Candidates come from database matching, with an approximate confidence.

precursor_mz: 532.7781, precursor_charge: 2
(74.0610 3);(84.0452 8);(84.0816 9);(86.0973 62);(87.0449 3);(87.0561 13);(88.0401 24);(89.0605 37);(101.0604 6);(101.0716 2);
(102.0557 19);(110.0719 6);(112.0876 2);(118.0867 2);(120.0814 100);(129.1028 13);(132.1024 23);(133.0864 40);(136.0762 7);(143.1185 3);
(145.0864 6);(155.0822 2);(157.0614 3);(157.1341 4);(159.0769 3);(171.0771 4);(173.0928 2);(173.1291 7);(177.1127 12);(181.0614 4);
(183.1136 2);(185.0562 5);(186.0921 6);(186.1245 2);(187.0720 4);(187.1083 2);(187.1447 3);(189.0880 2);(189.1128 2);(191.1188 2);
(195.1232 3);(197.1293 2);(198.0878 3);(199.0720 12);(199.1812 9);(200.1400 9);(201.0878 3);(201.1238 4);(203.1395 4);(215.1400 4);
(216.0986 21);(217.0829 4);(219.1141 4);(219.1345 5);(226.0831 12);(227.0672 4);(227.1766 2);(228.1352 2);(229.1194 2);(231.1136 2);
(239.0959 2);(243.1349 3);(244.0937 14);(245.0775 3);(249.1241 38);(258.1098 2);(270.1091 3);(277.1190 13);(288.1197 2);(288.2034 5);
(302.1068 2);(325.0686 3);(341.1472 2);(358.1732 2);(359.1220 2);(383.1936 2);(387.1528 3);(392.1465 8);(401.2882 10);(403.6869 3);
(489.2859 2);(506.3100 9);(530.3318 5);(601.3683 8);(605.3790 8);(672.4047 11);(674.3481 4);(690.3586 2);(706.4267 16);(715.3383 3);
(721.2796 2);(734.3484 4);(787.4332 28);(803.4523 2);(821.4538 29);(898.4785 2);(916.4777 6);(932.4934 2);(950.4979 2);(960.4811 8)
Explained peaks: 120.0814 imm(F) | 86.0973 imm(L/I) | 821.4538 y7 | 88.0401 imm(D) | 132.1024 y1 | 216.0986 a2 | 102.0557 imm(E) | 706.4267 y6 | 244.0937 b2 | 87.0561 a1 | 226.0831 b2-H2O | 506.3100 y4 | 605.3790 y5 | 84.0452 imm(E-H2O) | 203.1395 y2 | 227.0672 b2-NH3 | 74.0610 imm(T) | 715.3383 b6 | 489.2859 y4-NH3 | 950.4979 y8 | 358.1732 b6(2+) | 359.1220 b3 | 112.0876 imm(R-NH3) | 932.4934 y8-H2O
First choice: NEDTVRFAL 90%
Modifications: none
Formula: C46H73N13O16
Theoretical neutral mass: 1063.5298 Da
Explained intensity: 45%
Protein match: Proline dehydrogenase 1, mitochondrial (PRODH, O43272)
Location: 499-507
Organism: Homo sapiens
Observed mass: 1063.542 Da

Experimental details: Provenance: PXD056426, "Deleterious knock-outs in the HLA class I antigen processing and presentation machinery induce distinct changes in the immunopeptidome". Source species: Homo sapiens. The sample: strain: HAP1; material: cultured cells; extract: HLA class I immunopeptides (W6/32 immunoprecipitation). No enzymatic digestion preceded the measurement of these peptides. Note that the data were acquired on Q Exactive HF with HCD fragmentation.